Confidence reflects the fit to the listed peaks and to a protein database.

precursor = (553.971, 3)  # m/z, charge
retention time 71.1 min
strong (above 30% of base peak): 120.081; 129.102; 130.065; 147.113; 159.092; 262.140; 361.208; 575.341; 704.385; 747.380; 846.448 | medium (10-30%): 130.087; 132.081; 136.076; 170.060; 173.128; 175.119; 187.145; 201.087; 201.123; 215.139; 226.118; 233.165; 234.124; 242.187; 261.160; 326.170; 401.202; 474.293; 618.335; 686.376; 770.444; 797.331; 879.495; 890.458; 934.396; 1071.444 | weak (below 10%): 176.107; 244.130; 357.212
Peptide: LKSLAEQWETLVDK
Estimated confidence: high
Also possible: -
Modifications: none | Elemental formula: C75H122N18O24 | Monoisotopic mass: 1658.8879 Da | Backbone bonds with an ion: 8 of 13 | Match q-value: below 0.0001 | Stretches of unproven order: L1-K2, S3-Q7
Ion assignments: 147.113 [y1+], 262.140 [y2+], 361.208 [y3+], 474.293 [y4+], 575.341 [y5+], 704.385 [y6+], 890.458 [y7+], 242.187 [b2+], 770.444 [b7+], 129.102 [y1-H2O+], 130.087 [y1-NH3+], 244.130 [y2-H2O+], 686.376 [y6-H2O+], 173.128 [internal-SL-CO], 187.145 [internal-TL-CO], 201.087 [internal-AE], 201.123 [internal-SL], 215.139 [internal-TL], 401.202 [internal-SLAE], 159.092 [W immonium]

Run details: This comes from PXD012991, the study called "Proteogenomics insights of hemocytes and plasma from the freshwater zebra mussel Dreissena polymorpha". The analysed material came from Dreissena polymorpha. Enzyme used for proteolysis: trypsin. Spectra were acquired on Q Exactive.